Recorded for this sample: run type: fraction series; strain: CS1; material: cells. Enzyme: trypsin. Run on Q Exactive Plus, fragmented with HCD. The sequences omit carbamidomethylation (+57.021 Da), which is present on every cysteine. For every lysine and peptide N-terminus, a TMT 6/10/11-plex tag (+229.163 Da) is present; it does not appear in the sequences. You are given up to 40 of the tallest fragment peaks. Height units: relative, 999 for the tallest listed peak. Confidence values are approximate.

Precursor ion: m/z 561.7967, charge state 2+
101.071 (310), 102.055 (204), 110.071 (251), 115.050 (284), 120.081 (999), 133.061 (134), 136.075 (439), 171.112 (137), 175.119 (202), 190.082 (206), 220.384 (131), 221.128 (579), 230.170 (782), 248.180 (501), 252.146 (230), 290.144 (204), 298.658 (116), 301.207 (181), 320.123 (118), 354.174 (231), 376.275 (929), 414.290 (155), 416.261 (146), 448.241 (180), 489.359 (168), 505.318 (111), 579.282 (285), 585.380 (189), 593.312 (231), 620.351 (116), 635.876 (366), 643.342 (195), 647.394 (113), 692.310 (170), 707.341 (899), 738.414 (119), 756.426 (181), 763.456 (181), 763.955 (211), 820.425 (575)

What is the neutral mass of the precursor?
1121.579 Da, found by subtracting 1.00728 from the m/z and multiplying the difference by 2.

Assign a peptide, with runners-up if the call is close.
M(+15.99)AMQLLGGG 95%

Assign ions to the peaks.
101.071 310 imm Q
102.055 204 ?
110.071 251 ?
115.050 284 y2-H2O+
120.081 999 ?
133.061 134 y2+
136.075 439 ?
171.112 137 ?
175.119 202 ?
190.082 206 y3+
220.384 131 ?
221.128 579 ?
230.170 782 cleaved tag
248.180 501 ?
252.146 230 ?
290.144 204 ?
298.658 116 ?
301.207 181 ?
320.123 118 ?
354.174 231 ?
376.275 929 ?
414.290 155 ?
416.261 146 ?
448.241 180 b2+
489.359 168 ?
505.318 111 ?
579.282 285 b3+
585.380 189 ?
593.312 231 ?
620.351 116 ?
635.876 366 ?
643.342 195 b4-CH4SO+
647.394 113 ?
692.310 170 ?
707.341 899 b4+
738.414 119 ?
756.426 181 b5-CH4SO+
763.456 181 ?
763.955 211 ?
820.425 575 b5+

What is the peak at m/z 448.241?
m/z 448.241 is labelled b2+, which refers to the first 2 residues (MA), charge 1+.